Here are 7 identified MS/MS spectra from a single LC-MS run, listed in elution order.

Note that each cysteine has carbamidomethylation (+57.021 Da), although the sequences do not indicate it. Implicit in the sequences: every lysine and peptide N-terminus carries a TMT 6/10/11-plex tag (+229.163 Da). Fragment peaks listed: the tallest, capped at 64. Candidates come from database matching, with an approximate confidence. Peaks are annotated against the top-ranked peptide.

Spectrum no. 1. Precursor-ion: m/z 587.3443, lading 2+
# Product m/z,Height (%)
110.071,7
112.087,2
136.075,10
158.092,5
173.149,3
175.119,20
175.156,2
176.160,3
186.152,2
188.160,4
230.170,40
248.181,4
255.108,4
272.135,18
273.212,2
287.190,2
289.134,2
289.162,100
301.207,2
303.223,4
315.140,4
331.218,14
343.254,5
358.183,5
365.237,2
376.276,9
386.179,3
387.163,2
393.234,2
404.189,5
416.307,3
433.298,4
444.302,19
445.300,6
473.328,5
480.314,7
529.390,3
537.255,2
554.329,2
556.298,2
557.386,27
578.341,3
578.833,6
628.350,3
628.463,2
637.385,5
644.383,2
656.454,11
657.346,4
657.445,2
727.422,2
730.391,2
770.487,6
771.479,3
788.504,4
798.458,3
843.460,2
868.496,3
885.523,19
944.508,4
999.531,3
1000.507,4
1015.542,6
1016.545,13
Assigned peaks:
y1: 175.119
y2: 289.162
y3: 404.189
y6: 730.391
b1: 331.218
b2: 444.302
b3: 557.386
b4: 656.454
b6: 885.523
y1-17: 158.092
y2-17: 272.135
y3-18: 386.179
y3-17: 387.163
b6-17: 868.496
a1: 303.223
a2: 416.307
a3: 529.390
a4: 628.463
prec-18^2+: 578.341
prec-17^2+: 578.833
Imm-R-17: 112.087
cleaved tag: 230.170
Plausible peptides:
#1 TLLVNN(deam)NR (very strong)
Matched intensity: 65%

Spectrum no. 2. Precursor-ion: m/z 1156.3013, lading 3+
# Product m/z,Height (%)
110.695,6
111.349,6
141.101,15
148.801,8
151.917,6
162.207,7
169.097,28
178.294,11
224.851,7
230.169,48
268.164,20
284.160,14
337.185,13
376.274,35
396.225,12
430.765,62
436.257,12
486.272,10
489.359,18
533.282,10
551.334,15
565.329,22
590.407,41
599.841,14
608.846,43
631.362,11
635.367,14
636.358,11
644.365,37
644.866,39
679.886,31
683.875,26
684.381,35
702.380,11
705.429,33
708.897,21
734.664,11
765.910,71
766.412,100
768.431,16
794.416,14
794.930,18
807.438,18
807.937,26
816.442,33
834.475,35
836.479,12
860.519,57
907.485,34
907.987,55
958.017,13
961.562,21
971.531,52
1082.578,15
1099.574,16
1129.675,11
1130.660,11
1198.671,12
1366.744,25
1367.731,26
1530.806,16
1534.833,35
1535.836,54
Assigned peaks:
y1: 376.274
y2: 489.359
y3: 590.407
y4: 705.429
y5: 834.475
y6: 971.531
y6^2+: 486.272
y7: 1099.574
y8: 1198.671
y8^2+: 599.841
y10: 1366.744
y10^2+: 683.875
y12: 1534.833
b4: 860.519
b4^2+: 430.765
b5: 961.562
b7: 1129.675
b7^2+: 565.329
b8^2+: 608.846
b9^2+: 644.365
b10^2+: 679.886
b12: 1530.806
b12^2+: 765.910
b13^2+: 816.442
y7-17: 1082.578
b9-18^2+: 635.367
b13-18^2+: 807.438
b15-18^2+: 907.485
b15-17^2+: 907.987
int(PA-28): 141.101
int(PA): 169.097
int(VPA): 268.164
int(SVP): 284.160
int(PAPA): 337.185
int(PAVQ): 396.225
int(PAPAV): 436.257
int(PAVQH): 533.282
int(KGDT): 631.362
cleaved tag: 230.169
b9^2+ M+1: 644.866
y10^2+ M+1: 684.381
b12^2+ M+1: 766.412
b13-18^2+ M+1: 807.937
y12 M+1: 1535.836
Plausible peptides:
#1 TKGDTPASAAGDTLSVPAPAVQHEDTIK selected as M+2 (very strong)
Matched intensity: 85%

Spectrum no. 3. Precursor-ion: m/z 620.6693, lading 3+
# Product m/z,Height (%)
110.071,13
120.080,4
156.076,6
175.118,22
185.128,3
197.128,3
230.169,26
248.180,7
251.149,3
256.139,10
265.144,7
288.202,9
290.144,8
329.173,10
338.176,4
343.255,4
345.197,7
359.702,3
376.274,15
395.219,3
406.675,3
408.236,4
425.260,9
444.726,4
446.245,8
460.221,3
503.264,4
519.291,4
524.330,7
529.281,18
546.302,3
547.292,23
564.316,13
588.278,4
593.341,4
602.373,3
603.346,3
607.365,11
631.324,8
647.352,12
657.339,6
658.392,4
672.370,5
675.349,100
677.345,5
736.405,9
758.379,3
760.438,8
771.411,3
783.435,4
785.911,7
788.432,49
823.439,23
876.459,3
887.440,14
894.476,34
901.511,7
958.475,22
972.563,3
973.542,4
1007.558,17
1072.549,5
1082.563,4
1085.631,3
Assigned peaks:
y1: 175.118
y2: 288.202
y3: 425.260
y4: 524.330
y7: 887.440
y8: 958.475
b1: 345.197
b2: 446.245
b3: 547.292
b4: 675.349
b5: 788.432
b6: 901.511
b7: 972.563
y3-17: 408.236
y5-64: 607.365
y6-64: 736.405
y7-64: 823.439
y8-64: 894.476
y9-64: 1007.558
b3-18: 529.281
b4-18: 657.339
b5-17: 771.411
a3: 519.291
a4: 647.352
a5: 760.438
int(LA): 185.128
int(HL): 251.149
Imm-H: 110.071
cleaved tag: 230.169
Plausible peptides:
#1 DTTQLLASEM(ox)VHLR selected as M+1 (very strong)
Matched intensity: 72%

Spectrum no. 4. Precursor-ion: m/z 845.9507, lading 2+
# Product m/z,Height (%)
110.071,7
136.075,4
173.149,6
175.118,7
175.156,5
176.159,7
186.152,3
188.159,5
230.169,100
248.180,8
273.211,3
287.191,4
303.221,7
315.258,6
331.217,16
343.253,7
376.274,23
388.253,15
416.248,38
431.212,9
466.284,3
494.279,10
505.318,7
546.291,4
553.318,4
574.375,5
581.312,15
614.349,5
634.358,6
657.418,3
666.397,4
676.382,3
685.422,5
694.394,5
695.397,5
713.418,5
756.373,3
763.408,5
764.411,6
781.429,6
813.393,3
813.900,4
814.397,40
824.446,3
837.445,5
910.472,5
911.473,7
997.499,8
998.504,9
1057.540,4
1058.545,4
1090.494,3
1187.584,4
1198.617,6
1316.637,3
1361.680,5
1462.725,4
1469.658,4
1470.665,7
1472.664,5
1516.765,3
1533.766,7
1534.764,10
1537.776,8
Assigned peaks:
y1: 376.274
y2: 505.318
y3: 634.358
y4: 763.408
y5: 910.472
y6: 997.499
b1: 331.217
b2: 494.279
b3: 581.312
b4: 694.394
b5: 781.429
b7: 1057.540
b4-18: 676.382
a1: 303.221
a2: 466.284
a3: 553.318
a4: 666.397
prec-17^2+: 837.445
Imm-Y: 136.075
cleaved tag: 230.169
y6 M+1: 998.504
b7 M+1: 1058.545
Plausible peptides:
#1 TYSISFEEEK (very strong)
Matched intensity: 46%
Source protein: Transmembrane 9 superfamily member 2 (Tm9sf2, P58021)
Peptide ends: one end was not made by the enzyme

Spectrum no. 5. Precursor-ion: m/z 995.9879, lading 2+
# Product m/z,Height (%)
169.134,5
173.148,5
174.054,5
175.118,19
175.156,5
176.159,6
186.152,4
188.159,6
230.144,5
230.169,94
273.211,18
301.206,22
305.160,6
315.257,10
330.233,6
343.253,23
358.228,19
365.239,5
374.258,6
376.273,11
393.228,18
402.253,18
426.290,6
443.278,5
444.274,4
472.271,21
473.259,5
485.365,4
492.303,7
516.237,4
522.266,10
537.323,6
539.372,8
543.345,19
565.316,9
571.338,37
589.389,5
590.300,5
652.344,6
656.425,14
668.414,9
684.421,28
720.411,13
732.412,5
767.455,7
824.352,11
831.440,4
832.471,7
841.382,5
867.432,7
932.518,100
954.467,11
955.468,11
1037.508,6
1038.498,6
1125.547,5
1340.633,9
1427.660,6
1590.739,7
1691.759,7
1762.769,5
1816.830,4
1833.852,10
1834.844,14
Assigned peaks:
y1: 175.118
y3: 393.228
y4: 522.266
y6: 841.382
y8: 1037.508
b1: 301.206
b2: 402.253
b3: 565.316
b4: 652.344
b6: 867.432
b7: 954.467
b14: 1816.830
y2-17: 305.160
y6-17: 824.352
a1: 273.211
a2: 374.258
a3: 537.323
cleaved tag: 230.169
b7 M+1: 955.468
Plausible peptides:
#1 ATYSTNSPVW(kyn)EEAFR (strong)
Matched intensity: 36%
Source protein: Extended synaptotagmin-1 (Esyt1, Q3U7R1)

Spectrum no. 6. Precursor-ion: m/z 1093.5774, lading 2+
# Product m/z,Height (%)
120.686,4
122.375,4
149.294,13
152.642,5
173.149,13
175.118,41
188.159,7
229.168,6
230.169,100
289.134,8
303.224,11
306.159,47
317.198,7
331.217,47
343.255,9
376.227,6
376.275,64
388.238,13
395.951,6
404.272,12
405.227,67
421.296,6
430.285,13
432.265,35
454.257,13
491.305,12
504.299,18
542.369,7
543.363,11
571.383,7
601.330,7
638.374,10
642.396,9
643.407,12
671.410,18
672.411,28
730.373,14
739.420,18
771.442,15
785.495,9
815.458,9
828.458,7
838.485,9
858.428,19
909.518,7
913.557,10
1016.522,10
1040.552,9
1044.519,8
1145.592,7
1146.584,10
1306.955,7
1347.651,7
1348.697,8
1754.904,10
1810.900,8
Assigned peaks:
y1: 376.275
y2: 491.305
y3: 638.374
y4: 739.420
y5: 838.485
y6: 909.518
y7: 1040.552
b1: 331.217
b2: 432.265
b4: 642.396
b5: 771.442
b6: 828.458
b9: 1145.592
b11: 1347.651
a1: 303.224
a2: 404.272
cleaved tag: 230.169
Plausible peptides:
#1 TTPLEGTSEMAVTFDK selected as M+1 (very strong)
Matched intensity: 42%

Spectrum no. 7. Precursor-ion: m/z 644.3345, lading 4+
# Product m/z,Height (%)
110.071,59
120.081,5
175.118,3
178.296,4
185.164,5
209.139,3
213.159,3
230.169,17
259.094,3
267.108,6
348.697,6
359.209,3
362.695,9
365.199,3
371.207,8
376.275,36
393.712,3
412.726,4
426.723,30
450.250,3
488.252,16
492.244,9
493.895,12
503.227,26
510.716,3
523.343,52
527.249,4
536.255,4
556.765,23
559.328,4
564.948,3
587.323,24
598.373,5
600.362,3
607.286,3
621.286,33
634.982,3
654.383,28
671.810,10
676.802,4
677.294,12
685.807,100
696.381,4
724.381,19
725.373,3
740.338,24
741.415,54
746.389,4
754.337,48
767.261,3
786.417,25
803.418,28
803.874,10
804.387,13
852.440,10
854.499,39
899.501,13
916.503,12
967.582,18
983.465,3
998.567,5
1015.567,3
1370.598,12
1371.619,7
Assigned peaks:
y1: 376.275
y2: 523.343
y3: 654.383
y4: 741.415
y4^2+: 371.207
y5: 854.499
y6: 967.582
b1: 359.209
b2: 488.252
b3: 587.323
b4: 724.381
b4^2+: 362.695
b5: 852.440
b5^2+: 426.723
b6^2+: 492.244
b7^2+: 556.765
b8^2+: 621.286
b9: 1370.598
b9^2+: 685.807
b10^2+: 754.337
b10^3+: 503.227
b11^2+: 803.874
b9-18^2+: 676.802
b9-17^2+: 677.294
a3: 559.328
int(VI-28): 185.164
int(VI): 213.159
int(EE): 259.094
int(EH): 267.108
Imm-H: 110.071
Imm-F: 120.081
cleaved tag: 230.169
Plausible peptides:
#1 EEVHQMEEEHVILSMFK selected as M+1 (very strong)
Matched intensity: 76%
Source protein: Iron-responsive element-binding protein 2 (Ireb2, Q811J3)

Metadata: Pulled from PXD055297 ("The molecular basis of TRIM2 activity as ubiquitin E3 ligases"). Organisms in this study: Homo sapiens and Mus musculus. Experimental condition: method: TMT isobaric labelling, high pH reversed-phase fractionation, nanoLC-MS/MS DDA; fraction: fraction 11. Digestion enzyme: trypsin. The experiment used HCD for fragmentation.